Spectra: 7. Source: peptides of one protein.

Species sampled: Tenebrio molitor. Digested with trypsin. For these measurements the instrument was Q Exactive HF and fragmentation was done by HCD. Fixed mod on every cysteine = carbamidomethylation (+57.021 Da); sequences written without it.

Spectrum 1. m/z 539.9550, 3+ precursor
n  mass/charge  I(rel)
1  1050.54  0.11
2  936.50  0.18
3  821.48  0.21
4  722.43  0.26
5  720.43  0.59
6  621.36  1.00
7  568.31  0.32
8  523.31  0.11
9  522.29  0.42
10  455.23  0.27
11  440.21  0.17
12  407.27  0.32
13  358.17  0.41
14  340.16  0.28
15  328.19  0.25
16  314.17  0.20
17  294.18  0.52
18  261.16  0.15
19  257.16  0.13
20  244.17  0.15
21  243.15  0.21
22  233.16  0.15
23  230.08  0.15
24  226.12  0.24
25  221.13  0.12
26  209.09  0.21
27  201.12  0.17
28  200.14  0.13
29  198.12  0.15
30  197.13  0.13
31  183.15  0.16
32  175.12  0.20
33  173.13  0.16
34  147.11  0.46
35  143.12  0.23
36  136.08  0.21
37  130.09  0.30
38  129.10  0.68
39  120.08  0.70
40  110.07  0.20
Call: NKDPLNDTVVDLFK
P(correct): 0.99
Alternative assignments: nothing close
Peak labels:
| m/z | ion |
|---|---|
| 621.36 | y5 |
| 120.08 | immonium F |
| 129.10 | y1-H2O |
| 720.43 | y6 |
| 294.18 | y2 |
| 147.11 | y1 |
| 522.29 | y4 |
| 358.17 | b3 |
| 407.27 | y3 |
| 568.31 | b5 |
| 130.09 | y1-NH3 |
| 340.16 | b3-H2O |
| 455.23 | b4 |
| 328.19 | int. VDL |
| 226.12 | b2-NH3 |
| 821.48 | y7 |
| 243.15 | b2 |
| 314.17 | int. VVD |
| 936.50 | y8 |
| 440.21 | int. DPLN |
| 201.12 | int. TV |
| 173.13 | int. TV-CO |
| 233.16 | int. LF-CO |
| 230.08 | int. ND |
| 261.16 | int. LF |
| 1050.54 | y9 |

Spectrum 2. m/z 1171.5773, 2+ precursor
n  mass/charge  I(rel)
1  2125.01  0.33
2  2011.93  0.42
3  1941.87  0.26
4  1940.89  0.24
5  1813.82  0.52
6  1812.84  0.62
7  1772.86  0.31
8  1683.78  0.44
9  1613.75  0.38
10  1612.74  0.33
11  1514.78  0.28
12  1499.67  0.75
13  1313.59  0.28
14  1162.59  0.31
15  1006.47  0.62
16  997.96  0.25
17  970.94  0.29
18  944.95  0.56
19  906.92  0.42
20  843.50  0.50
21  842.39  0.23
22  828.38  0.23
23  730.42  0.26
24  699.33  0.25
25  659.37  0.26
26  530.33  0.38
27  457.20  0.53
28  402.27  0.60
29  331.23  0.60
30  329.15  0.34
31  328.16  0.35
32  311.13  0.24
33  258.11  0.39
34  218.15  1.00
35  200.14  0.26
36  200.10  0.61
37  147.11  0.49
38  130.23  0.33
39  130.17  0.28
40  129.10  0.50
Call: AQQELEEAEERADLAEQAIAK
P(correct): 0.99
Alternative assignments: nothing close
Peak labels:
| m/z | ion |
|---|---|
| 218.15 | y2 |
| 1499.67 | b13 |
| 1812.84 | b16 |
| 1006.47 | b18++ |
| 200.10 | b2 |
| 331.23 | y3 |
| 402.27 | y4 |
| 457.20 | b4 |
| 129.10 | y1-H2O |
| 843.50 | y8 |
| 147.11 | y1 |
| 1683.78 | b15 |
| 2011.93 | b18 |
| 906.92 | b16++ |
| 258.11 | int. QE |
| 1613.75 | b14 isotope |
| 530.33 | y5 |
| 328.16 | b3 |
| 329.15 | int. AEQ |
| 1612.74 | b14 |
| 2125.01 | b19 |
| 1772.86 | y16 |
| 1162.59 | precursor-H2O++ |
| 970.94 | b17++ |
| 1514.78 | y14 |
| 1313.59 | b11 |
| 730.42 | y7 |
| 659.37 | y6 |
| 200.14 | y2-H2O |
| 997.96 | b18-NH3++ |
| 699.33 | b6 |
| 1940.89 | b17 |
| 311.13 | b3-NH3 |
| 842.39 | b15++ |
| 828.38 | b7 |

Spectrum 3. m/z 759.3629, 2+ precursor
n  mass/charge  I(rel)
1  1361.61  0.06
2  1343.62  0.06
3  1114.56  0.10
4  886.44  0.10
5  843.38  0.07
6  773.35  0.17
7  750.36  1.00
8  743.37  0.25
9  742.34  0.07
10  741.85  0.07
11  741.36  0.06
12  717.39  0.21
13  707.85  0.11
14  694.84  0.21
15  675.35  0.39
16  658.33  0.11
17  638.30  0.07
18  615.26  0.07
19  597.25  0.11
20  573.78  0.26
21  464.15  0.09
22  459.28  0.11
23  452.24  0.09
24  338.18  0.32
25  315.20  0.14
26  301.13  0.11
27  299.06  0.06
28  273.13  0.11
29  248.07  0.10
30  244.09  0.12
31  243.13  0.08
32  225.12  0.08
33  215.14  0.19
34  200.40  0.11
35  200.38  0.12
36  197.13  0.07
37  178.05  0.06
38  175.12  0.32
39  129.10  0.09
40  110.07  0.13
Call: ELENELDSEQRR
P(correct): 0.99
Alternative assignments: nothing close
Peak labels:
| m/z | ion |
|---|---|
| 750.36 | precursor-H2O++ |
| 675.35 | y5 |
| 175.12 | y1 |
| 573.78 | y9++ |
| 694.84 | y11++ |
| 215.14 | a2 |
| 773.35 | y6-NH3 |
| 244.09 | int. EN |
| 658.33 | y5-NH3 |
| 597.25 | b5-H2O |
| 459.28 | y3 |
| 886.44 | y7-NH3 |
| 452.24 | y7++ |
| 243.13 | b2 |
| 225.12 | b2-H2O |
| 638.30 | y10++ |
| 615.26 | b5 |
| 843.38 | b7 |
| 1343.62 | b11 |

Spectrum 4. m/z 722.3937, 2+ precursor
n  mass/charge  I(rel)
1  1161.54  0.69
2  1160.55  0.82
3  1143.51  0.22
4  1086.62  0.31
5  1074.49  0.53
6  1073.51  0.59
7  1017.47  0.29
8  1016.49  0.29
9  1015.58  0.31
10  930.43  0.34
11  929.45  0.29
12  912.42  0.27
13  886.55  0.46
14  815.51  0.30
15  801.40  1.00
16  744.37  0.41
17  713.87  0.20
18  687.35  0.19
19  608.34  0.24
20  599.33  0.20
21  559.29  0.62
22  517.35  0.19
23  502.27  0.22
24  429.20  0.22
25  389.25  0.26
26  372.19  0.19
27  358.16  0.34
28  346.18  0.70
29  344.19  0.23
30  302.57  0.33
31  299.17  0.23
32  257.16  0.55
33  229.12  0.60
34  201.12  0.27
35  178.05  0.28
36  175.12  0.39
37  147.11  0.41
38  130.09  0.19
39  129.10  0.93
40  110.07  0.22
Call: LDEAEANALKGGKK
P(correct): 0.99
Alternative assignments: nothing close
Peak labels:
| m/z | ion |
|---|---|
| 129.10 | y1-H2O |
| 229.12 | b2 |
| 886.55 | y9 |
| 147.11 | y1 |
| 358.16 | b3 |
| 1015.58 | y10 |
| 1086.62 | y11 |
| 815.51 | y8 |
| 201.12 | a2 |
| 389.25 | y4 |
| 608.34 | y12++ |
| 299.17 | int. NAL |
| 429.20 | b4 |
| 713.87 | precursor-NH3++ |
| 599.33 | y12-H2O++ |
| 517.35 | y5 |
| 130.09 | y1-NH3 |
Likely co-fragmented peptide: GGGLSGSQGGQGGVGGGR (2+), giving y1 175.12, y4 346.18, y6 502.27, y7 559.29, y8 687.35, y9 744.37, y10 801.40, y11 929.45, y12 1016.49, y13 1073.51

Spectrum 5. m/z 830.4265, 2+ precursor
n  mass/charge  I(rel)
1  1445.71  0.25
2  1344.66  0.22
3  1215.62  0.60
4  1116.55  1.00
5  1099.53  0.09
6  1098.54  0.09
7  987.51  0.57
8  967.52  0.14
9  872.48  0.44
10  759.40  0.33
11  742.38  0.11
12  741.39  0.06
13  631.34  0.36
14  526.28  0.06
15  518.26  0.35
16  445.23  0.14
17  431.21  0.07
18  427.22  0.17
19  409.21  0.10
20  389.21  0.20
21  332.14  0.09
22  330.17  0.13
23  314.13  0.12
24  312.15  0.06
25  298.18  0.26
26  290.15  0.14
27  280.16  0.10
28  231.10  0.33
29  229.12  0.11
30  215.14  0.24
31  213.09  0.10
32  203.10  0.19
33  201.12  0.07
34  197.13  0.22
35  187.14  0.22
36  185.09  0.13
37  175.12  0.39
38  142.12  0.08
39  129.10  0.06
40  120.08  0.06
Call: LTTEVEDLQIEVDR
P(correct): 0.99
Alternative assignments: nothing close
Peak labels:
| m/z | ion |
|---|---|
| 1116.55 | y9 |
| 1215.62 | y10 |
| 987.51 | y8 |
| 872.48 | y7 |
| 175.12 | y1 |
| 631.34 | y5 |
| 518.26 | y4 |
| 231.10 | int. TE |
| 759.40 | y6 |
| 298.18 | b3-H2O |
| 1445.71 | y12 |
| 215.14 | b2 |
| 1344.66 | y11 |
| 187.14 | a2 |
| 197.13 | b2-H2O |
| 389.21 | y3 |
| 203.10 | int. TT |
| 427.22 | b4-H2O |
| 445.23 | b4 |
| 290.15 | y2 |
| 330.17 | int. TEV |
| 185.09 | int. TT-H2O |
| 314.13 | int. TTE-H2O |
| 229.12 | int. EV |
| 213.09 | int. TE-H2O |
| 1099.53 | y9-NH3 |
| 1098.54 | y9-H2O |
| 332.14 | int. TTE |
| 431.21 | int. TTEV |
| 201.12 | int. EV-CO |
| 312.15 | int. TEV-H2O |
| 741.39 | y6-H2O |
| 526.28 | b5-H2O |

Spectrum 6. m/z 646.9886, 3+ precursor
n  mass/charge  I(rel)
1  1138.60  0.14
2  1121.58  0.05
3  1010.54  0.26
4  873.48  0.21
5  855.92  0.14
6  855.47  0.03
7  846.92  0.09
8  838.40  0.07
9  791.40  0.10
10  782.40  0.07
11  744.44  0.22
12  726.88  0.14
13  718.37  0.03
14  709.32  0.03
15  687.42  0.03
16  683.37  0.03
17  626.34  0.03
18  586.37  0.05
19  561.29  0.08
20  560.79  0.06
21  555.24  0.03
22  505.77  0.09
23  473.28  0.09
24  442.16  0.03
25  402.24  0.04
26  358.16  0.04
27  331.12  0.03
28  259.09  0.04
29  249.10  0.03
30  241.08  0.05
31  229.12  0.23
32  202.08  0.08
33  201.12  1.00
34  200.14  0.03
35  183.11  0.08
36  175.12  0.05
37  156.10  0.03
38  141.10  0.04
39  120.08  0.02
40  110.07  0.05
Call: DLEESNIQHEGTLANLR
P(correct): 0.99
Alternative assignments: nothing close
Peak labels:
| m/z | ion |
|---|---|
| 201.12 | a2 |
| 1010.54 | y9 |
| 229.12 | b2 |
| 744.44 | y7 |
| 873.48 | y8 |
| 1138.60 | y10 |
| 726.88 | y13++ |
| 855.92 | y15++ |
| 791.40 | y14++ |
| 846.92 | y15-H2O++ |
| 505.77 | y9++ |
| 473.28 | y4 |
| 561.29 | y10-NH3++ |
| 202.08 | int. SN |
| 782.40 | y14-H2O++ |
| 560.79 | y10-H2O++ |
| 175.12 | y1 |
| 586.37 | y5 |
| 1121.58 | y10-NH3 |
| 241.08 | int. EE-H2O |
| 110.07 | immonium H |
| 402.24 | y3 |
| 259.09 | int. EE |
| 358.16 | b3 |
| 683.37 | y12++ |
| 718.37 | y13-NH3++ |
| 626.34 | y11++ |
| 855.47 | y8-H2O |
| 687.42 | y6 |
| 331.12 | int. ESN |

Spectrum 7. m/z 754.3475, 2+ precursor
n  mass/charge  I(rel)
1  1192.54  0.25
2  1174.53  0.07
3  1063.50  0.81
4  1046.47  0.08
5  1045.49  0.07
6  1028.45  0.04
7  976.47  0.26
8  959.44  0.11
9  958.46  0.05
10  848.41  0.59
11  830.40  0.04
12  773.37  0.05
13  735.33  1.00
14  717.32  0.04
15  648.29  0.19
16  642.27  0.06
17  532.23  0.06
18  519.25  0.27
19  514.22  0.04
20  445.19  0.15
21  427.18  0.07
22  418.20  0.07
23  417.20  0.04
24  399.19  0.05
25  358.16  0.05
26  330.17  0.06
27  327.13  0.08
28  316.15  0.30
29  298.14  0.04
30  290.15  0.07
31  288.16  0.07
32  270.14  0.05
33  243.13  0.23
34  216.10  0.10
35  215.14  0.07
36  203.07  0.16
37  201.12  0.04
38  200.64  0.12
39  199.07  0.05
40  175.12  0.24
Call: SDLESQLSETQDR
P(correct): 0.99
Alternative assignments: nothing close
Peak labels:
| m/z | ion |
|---|---|
| 735.33 | y6 |
| 1063.50 | y9 |
| 848.41 | y7 |
| 316.15 | b3 |
| 519.25 | y4 |
| 976.47 | y8 |
| 1192.54 | y10 |
| 175.12 | y1 |
| 243.13 | int. LE |
| 648.29 | y5 |
| 203.07 | b2 |
| 445.19 | b4 |
| 959.44 | y8-NH3 |
| 216.10 | int. SQ |
| 1046.47 | y9-NH3 |
| 427.18 | b4-H2O |
| 288.16 | a3 |
| 418.20 | y3 |
| 215.14 | int. LE-CO |
| 1045.49 | y9-H2O |
| 290.15 | y2 |
| 1174.53 | y10-H2O |
| 330.17 | int. LES |
| 532.23 | b5 |
| 642.27 | b6-H2O |
| 958.46 | y8-H2O |
| 773.37 | b7 |
| 358.16 | int. DLE |
| 417.20 | a4 |
| 201.12 | int. LS |
| 298.14 | b3-H2O |
| 717.32 | y6-H2O |
| 830.40 | y7-H2O |
| 514.22 | b5-H2O |

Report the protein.
Myosin heavy chain, muscle (GEV33_005107, A0A8J6HQ90).